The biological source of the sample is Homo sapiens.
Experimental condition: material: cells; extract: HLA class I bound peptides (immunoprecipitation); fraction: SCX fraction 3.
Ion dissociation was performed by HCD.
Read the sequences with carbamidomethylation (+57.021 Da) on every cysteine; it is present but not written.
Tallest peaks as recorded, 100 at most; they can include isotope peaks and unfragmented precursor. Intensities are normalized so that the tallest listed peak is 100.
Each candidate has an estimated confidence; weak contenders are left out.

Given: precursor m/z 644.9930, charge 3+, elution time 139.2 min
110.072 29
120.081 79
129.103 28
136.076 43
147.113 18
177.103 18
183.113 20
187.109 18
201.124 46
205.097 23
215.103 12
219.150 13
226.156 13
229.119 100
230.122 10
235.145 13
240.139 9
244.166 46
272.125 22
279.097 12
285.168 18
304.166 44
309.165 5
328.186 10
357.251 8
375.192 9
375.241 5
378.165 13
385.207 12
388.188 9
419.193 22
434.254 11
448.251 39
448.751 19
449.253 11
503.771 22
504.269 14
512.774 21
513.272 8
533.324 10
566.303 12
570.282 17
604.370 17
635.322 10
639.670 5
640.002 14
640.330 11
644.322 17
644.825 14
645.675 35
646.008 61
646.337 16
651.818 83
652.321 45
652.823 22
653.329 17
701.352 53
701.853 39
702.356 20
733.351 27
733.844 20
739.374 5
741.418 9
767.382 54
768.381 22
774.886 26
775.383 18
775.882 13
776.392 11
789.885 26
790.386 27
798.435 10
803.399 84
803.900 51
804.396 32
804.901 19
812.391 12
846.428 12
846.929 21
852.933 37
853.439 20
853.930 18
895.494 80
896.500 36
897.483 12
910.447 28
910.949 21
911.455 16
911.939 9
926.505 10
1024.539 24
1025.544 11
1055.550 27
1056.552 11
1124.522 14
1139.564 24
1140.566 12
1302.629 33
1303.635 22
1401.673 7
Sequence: IDVGFVYDEPGHAVMRK
P(correct): 0.99
Matched intensity: 69%
Cleavages seen: 14 of 16
From protein: Myoferlin (MYOF, Q9NZM1)
Observed mass: 1931.957 Da
Order not shown by the fragments: H12-A13, M15-R16
Peak identities: 110.072 -> imm H; 120.081 -> imm F; 129.103 -> y1-H2O; 136.076 -> imm Y; 147.113 -> y1; 177.103 -> int GF-CO; 187.109 -> int DV-CO; 201.124 -> a2; 205.097 -> int GF; 215.103 -> int DV; 229.119 -> b2; 230.122 -> b2 13C; 272.125 -> int DVG; 279.097 -> int YD; 304.166 -> int VGF; 328.186 -> b3; 378.165 -> int VYD; 385.207 -> b4; 419.193 -> int DVGF; 434.254 -> y3; 448.251 -> y8++; 448.751 -> y8++ 13C; 449.253 -> y8++ 13C2; 503.771 -> y9-H2O++; 504.269 -> y9-H2O++ 13C; 512.774 -> y9++; 513.272 -> y9++ 13C; 533.324 -> y4; 570.282 -> y10++; 651.818 -> y11++; 652.321 -> y11++ 13C; 652.823 -> y11++ 13C2; 653.329 -> y11++ 13C3; 701.352 -> y12++; 701.853 -> y12++ 13C; 702.356 -> y12++ 13C2; 741.418 -> y6; 774.886 -> y13++; 775.383 -> y13++ 13C; 775.882 -> y13++ 13C2; 798.435 -> y7; 803.399 -> y14++; 803.900 -> y14++ 13C; 804.396 -> y14++ 13C2; 804.901 -> y14++ 13C3; 852.933 -> y15++; 853.439 -> y15++ 13C; 895.494 -> y8; 896.500 -> y8 13C; 910.447 -> y16++; 910.949 -> y16++ 13C; 911.455 -> y16++ 13C2; 1024.539 -> y9; 1025.544 -> y9 13C; 1139.564 -> y10; 1140.566 -> y10 13C; 1302.629 -> y11; 1303.635 -> y11 13C